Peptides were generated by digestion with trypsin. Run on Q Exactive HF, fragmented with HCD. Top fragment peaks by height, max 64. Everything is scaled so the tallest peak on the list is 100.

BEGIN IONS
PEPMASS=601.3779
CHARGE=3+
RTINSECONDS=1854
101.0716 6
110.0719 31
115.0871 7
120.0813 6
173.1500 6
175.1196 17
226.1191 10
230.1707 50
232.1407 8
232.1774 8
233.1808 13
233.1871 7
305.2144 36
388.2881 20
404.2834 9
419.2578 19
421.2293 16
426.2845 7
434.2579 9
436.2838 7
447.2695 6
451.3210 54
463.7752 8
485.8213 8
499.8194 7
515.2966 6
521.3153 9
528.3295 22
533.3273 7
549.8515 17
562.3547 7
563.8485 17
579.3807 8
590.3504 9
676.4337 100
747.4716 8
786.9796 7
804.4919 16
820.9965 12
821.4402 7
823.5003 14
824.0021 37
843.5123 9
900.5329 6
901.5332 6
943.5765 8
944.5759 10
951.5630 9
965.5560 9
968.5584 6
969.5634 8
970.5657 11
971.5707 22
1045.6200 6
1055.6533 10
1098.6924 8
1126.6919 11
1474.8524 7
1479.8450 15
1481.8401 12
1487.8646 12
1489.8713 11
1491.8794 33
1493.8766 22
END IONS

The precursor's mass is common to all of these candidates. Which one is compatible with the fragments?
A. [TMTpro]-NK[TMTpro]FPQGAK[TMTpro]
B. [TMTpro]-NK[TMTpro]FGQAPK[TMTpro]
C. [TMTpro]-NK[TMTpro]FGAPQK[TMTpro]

Choice C, [TMTpro]-NK[TMTpro]FGAPQK[TMTpro]. In terms of matched b and y ions, the counts are 7 for A, 9 for B and 13 for C.

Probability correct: 0.99
Assignments: 451.3210 is y1, 579.3807 is y2, 676.4337 is y3, 747.4716 is y4, 804.4919 is y5, 951.5630 is y6, 419.2578 is b1, 426.2845 is b2^2, 499.8194 is b3^2, 1055.6533 is b4, 528.3295 is b4^2, 1126.6919 is b5, 563.8485 is b5^2, 562.3547 is y2-NH3, 1098.6924 is a5, 226.1191 is internal-GAP, 101.0716 is imm(Q), 120.0813 is imm(F), 305.2144 is intact tag